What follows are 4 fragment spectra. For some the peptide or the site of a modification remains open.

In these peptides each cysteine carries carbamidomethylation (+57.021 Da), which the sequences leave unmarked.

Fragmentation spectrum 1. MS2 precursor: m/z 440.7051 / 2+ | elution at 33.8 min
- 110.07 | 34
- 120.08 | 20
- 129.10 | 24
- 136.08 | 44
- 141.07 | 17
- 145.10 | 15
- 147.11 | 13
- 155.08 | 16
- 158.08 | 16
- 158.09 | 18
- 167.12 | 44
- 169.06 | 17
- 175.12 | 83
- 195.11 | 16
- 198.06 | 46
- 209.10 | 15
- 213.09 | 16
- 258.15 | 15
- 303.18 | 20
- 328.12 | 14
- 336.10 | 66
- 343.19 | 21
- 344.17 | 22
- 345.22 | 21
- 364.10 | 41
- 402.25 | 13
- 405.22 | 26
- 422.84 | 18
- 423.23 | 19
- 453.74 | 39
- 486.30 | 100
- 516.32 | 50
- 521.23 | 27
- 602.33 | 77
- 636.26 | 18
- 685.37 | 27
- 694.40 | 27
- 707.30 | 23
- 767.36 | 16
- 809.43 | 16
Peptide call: M[Oxidation]MGAEGLR
Probability: 60%
Next best: MM[Oxidation]GAEGLR, 40%
Fragment annotation (first sequence): 158.09: y1-NH3, 175.12: y1, 336.10: b3, 345.22: y3, 602.33: y6

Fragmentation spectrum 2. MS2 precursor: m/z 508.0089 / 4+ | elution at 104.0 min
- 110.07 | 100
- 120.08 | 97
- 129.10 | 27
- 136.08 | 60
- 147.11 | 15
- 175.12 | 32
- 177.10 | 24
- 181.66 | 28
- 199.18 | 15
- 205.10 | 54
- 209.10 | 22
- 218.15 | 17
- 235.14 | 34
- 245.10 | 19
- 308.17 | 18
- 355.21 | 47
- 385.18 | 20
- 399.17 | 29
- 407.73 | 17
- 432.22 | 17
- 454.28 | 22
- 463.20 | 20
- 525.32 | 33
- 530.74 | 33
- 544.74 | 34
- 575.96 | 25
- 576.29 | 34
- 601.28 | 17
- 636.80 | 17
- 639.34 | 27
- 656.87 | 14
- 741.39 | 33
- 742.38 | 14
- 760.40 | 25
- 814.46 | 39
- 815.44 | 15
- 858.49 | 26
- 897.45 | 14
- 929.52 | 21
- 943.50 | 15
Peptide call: FGVPM[Oxidation]GFGGPHAGYLAVHAK
Probability: 99%
PTMs: oxidation on M5
Fragment annotation: 110.07: immonium H, 120.08: immonium F, 129.10: y1-H2O, 136.08: immonium Y, 147.11: y1, 177.10: a2, 205.10: b2, 209.10: int(HA), 218.15: y2, 245.10: int(PM[Oxidation]), 308.17: int(AVH), 355.21: y3, 432.22: y17++++, 454.28: y4, 525.32: y5, 575.96: y17+++, 576.29: y17+++ isotope, 639.34: y13++, 741.39: y15++, 858.49: y8, 929.52: y9

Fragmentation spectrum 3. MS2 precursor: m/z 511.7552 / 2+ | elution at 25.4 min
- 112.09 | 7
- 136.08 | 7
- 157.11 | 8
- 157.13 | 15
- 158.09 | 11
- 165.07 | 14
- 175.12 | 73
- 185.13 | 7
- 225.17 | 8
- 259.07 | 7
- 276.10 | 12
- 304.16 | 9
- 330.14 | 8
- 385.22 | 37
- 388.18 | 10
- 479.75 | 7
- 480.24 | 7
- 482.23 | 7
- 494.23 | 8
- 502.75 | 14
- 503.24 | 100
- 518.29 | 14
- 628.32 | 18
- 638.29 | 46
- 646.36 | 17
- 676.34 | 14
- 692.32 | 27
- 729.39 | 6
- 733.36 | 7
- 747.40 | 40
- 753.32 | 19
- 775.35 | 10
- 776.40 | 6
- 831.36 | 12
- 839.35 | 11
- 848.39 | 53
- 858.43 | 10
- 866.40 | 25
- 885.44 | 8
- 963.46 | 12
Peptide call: RIDGAYGDR
Probability: 99%
PTMs: none
Fragment annotation: 112.09: immonium R-NH3, 136.08: immonium Y, 157.11: y1-H2O, 158.09: y1-NH3, 175.12: y1, 330.14: y3-NH3, 385.22: b3, 502.75: prec-H2O++, 503.24: prec-NH3++, 638.29: y6, 676.34: b6, 733.36: b7, 753.32: y7, 831.36: b8-NH3, 848.39: b8, 866.40: y8

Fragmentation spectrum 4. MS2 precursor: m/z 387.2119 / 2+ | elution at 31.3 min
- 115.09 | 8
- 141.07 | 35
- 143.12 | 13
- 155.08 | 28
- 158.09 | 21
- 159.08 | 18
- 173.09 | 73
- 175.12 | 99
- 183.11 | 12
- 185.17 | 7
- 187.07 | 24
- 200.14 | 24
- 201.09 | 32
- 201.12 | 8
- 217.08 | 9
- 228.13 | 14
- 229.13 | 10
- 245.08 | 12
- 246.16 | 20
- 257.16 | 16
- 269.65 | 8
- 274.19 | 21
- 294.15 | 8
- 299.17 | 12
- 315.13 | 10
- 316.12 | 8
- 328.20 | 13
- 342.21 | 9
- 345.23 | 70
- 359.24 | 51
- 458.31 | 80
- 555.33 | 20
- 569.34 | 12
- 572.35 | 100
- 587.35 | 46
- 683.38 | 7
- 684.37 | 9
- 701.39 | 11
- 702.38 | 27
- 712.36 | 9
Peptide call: ADEVLAR
Probability: 99%
PTMs: none
Fragment annotation: 158.09: y1-NH3, 159.08: a2, 175.12: y1, 187.07: b2, 217.08: int(DE-CO), 229.13: y2-NH3, 245.08: int(DE), 246.16: y2, 316.12: b3, 342.21: y3-NH3, 359.24: y3, 458.31: y4, 569.34: y5-H2O, 587.35: y5, 684.37: y6-H2O, 702.38: y6

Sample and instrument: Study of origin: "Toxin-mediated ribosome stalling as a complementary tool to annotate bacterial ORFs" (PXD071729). Sample from Mycobacterium tuberculosis H37Rv. Proteins were digested with trypsin. These spectra were measured on Orbitrap Eclipse.